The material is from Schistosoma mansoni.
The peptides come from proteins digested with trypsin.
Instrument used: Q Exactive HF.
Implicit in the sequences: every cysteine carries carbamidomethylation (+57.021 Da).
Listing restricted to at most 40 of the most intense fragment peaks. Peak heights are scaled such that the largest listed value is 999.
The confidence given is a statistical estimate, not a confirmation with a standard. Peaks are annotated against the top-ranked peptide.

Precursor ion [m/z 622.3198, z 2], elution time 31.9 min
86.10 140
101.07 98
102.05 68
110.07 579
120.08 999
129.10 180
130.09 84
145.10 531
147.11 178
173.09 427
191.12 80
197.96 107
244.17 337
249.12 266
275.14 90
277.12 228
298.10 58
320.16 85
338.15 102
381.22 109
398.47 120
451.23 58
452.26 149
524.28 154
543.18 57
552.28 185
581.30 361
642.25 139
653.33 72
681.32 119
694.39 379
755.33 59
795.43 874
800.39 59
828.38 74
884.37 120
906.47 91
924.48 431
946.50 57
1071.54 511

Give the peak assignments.
120.08 immonium F
795.43 y7
110.07 immonium H
145.10 a2
1071.54 y9
924.48 y8
173.09 b2
694.39 y6
581.30 y5
244.17 y2
249.12 int. FE-CO
277.12 int. FE
129.10 y1-H2O
147.11 y1
452.26 y4
86.10 immonium L/I
381.22 y3
338.15 int. EAH
906.47 y8-H2O
320.16 b3
130.09 y1-NH3
102.05 immonium E
451.23 int. IEAH

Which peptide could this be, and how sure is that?
TAFETIEAHPK
ID confidence: confident, 99%
Next best: nothing close
Apparently also in the isolation window: HCNMVLENVK [z=2] - b2 298.10, b4 543.18, b5 642.25, b6 755.33, b7 884.37, y8 946.50